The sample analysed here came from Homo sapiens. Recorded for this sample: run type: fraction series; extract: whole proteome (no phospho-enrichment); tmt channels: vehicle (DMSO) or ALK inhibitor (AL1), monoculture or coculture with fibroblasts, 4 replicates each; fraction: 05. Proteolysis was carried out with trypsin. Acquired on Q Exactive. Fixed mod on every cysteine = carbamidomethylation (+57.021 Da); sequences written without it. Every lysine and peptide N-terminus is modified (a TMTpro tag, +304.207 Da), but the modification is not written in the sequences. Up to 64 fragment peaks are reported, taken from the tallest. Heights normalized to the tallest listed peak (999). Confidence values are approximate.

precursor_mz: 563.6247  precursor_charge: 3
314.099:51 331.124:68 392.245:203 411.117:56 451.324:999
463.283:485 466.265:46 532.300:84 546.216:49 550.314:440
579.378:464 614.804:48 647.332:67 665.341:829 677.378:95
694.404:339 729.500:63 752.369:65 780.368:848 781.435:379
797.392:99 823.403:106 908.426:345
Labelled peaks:
y1 451.324
y2 579.378
y3 694.404
y4 781.435
b1 392.245
b2 463.283
b3 550.314
b4 665.341
b5 780.368
b6 908.426
y3-NH3 677.378
b3-H2O 532.300
b4-H2O 647.332
a5 752.369
DQS internal 331.124
Suggested sequence: SASDDQSDQK
Match confidence: almost certain
PTMs: only the fixed ones | Theoretical neutral mass: 1687.8510 Da | Precursor error: +0.7 ppm | Explained intensity: 92% | Neutral mass: 1687.852 Da | Stretches of unproven order: none